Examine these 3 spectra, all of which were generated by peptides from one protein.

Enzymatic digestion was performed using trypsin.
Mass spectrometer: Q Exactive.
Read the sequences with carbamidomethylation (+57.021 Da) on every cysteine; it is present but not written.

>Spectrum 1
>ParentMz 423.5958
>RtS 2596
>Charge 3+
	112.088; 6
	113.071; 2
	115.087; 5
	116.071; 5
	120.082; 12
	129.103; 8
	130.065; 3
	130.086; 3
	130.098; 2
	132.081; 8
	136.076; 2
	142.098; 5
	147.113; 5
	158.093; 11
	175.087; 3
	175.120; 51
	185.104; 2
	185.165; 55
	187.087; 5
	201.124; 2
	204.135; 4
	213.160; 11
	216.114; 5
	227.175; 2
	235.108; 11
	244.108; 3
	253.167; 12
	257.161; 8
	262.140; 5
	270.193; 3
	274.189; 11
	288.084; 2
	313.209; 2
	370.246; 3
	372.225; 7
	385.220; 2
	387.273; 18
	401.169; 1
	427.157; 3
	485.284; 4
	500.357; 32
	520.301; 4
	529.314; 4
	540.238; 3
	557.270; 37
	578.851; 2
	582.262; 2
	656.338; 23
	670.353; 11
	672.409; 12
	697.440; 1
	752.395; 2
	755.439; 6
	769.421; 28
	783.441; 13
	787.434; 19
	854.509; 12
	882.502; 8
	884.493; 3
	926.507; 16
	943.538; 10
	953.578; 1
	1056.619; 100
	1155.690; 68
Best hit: LVIRDGDILVR - 98%
Ions assigned:
- imm(R-NH3), 112.088
- y1-NH3+, 158.093
- y1+, 175.120
- a2+, 185.165
- b2+, 213.160
- internal IL, 227.175
- y2-NH3+, 257.161
- internal IR, 270.193
- y2+, 274.189
- internal DGD, 288.084
- y3-NH3+, 370.246
- b7++, 385.220
- y3+, 387.273
- internal DGDI, 401.169
- y4+, 500.357
- y9-NH3++, 520.301
- y6+, 672.409
- b7-NH3+, 752.395
- b7+, 769.421
- y7+, 787.434
- a8+, 854.509
- b8+, 882.502
- y8-NH3+, 926.507
- y8+, 943.538
- y9+, 1056.619
- y10+, 1155.690

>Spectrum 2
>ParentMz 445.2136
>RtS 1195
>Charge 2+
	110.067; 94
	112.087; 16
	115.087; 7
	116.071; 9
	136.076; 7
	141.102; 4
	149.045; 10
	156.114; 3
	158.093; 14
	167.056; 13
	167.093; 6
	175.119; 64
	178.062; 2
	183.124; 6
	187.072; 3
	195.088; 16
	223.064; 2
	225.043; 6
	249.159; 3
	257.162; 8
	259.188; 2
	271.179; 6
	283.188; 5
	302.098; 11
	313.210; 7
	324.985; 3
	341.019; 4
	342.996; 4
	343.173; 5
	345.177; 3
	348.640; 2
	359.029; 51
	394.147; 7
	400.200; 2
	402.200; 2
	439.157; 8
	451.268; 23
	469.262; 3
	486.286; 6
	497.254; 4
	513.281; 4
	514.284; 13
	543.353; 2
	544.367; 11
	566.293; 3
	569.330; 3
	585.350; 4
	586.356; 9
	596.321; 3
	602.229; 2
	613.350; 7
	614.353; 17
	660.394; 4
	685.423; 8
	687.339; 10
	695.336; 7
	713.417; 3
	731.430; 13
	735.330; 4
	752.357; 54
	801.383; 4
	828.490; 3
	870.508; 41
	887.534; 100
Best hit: HGEDYLR - 99%
Ions assigned:
- imm(R-NH3), 112.087
- imm(Y), 136.076
- y1-NH3+, 158.093
- a2+, 167.093
- y1+, 175.119
- b2+, 195.088
- y2-NH3+, 271.179
- internal GED, 302.098
- b4+, 439.157
- y3+, 451.268
- y4+, 566.293
- y5+, 695.336
- y6-NH3+, 735.330
- y6+, 752.357

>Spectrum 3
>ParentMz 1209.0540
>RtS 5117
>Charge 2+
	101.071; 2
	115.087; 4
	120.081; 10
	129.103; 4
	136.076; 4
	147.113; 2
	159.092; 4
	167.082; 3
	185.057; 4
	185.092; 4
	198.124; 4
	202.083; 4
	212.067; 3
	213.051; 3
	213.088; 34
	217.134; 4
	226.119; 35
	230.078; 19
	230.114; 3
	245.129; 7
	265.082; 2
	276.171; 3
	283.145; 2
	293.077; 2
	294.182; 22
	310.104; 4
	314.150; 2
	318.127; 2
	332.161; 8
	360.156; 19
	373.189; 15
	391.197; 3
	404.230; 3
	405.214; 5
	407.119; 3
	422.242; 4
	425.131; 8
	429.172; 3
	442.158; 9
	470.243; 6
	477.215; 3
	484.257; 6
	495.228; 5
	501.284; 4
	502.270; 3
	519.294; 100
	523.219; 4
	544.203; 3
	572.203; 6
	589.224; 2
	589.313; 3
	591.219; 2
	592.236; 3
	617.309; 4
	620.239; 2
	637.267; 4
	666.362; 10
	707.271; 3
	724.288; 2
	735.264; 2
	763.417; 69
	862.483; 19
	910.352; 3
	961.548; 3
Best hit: DNPDFYNSGEWMVVPFPQFK - 99%
Ions assigned:
- imm(Q), 101.071
- imm(F), 120.081
- y1-H2O+, 129.103
- imm(Y), 136.076
- y1+, 147.113
- imm(W), 159.092
- internal PD-CO, 185.092
- internal PQ-CO, 198.124
- a2+, 202.083
- b2-H2O+, 212.067
- b2-NH3+, 213.051
- internal PD, 213.088
- internal PF-CO, 217.134
- internal PQ, 226.119
- b2+, 230.078
- internal PF, 245.129
- y2-H2O+, 276.171
- y2+, 294.182
- b3-NH3+, 310.104
- internal WM, 318.127
- internal PDF, 360.156
- internal FPQ, 373.189
- y3-H2O+, 404.230
- y3-NH3+, 405.214
- y3+, 422.242
- b4-NH3+, 425.131
- b4+, 442.158
- internal PFPQ, 470.243
- y4-H2O+, 501.284
- y4-NH3+, 502.270
- y4+, 519.294
- internal PDFY, 523.219
- b5-NH3+, 572.203
- b5+, 589.224
- internal PFPQF, 617.309
- internal PDFYN, 637.267
- y5+, 666.362
- b6-NH3+, 735.264
- y6+, 763.417
- y7+, 862.483
- y8+, 961.548

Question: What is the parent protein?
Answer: ABC transporter substrate-binding protein (HMPREF9195_00521, A0AA87NSU5, Treponema medium).

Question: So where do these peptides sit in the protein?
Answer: LVIRDGDILVR (184-194), DNPDFYNSGEWMVVPFPQFK (286-305), HGEDYLR (344-350).

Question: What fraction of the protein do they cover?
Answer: 9% (38 of 434 residues).